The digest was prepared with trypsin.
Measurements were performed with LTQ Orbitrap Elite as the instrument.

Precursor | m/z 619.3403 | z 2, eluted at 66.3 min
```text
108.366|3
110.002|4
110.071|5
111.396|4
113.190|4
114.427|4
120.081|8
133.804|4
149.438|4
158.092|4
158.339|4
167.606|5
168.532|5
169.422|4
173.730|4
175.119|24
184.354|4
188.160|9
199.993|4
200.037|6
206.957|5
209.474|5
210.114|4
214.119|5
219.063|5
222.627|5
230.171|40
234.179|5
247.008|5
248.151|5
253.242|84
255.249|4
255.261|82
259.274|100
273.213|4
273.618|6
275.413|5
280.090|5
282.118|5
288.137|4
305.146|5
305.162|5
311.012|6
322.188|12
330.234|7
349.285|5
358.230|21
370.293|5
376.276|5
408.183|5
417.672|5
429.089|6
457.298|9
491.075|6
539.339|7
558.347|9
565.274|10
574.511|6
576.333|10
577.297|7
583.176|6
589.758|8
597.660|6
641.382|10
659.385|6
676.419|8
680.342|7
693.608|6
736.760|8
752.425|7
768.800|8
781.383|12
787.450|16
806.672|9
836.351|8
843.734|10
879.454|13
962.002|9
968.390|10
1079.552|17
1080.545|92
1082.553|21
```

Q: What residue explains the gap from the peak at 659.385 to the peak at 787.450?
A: Gap of 128.065 observed, consistent with residue mass 128.059 for glutamine (Q).

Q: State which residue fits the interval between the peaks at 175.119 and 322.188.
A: The gap is 147.069, which matches phenylalanine (F), residue mass 147.068.

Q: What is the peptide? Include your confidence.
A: (+229.16)-QVTTQEFR - 0.99

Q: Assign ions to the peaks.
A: 120.081 = imm(F), 158.092 = y1-NH3, 175.119 = y1, 230.171 = tag ion, 305.162 = y2-NH3, 322.188 = y2, 330.234 = a1, 358.230 = b1, 457.298 = b2, 558.347 = b3, 641.382 = b4-H2O, 659.385 = b4, 680.342 = y5, 781.383 = y6, 787.450 = b5

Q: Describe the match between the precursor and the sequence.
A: Calculation gives m/z 619.3405, hence an error of -0.4 ppm.

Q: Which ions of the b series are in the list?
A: b1, b2, b3, b4 and b5.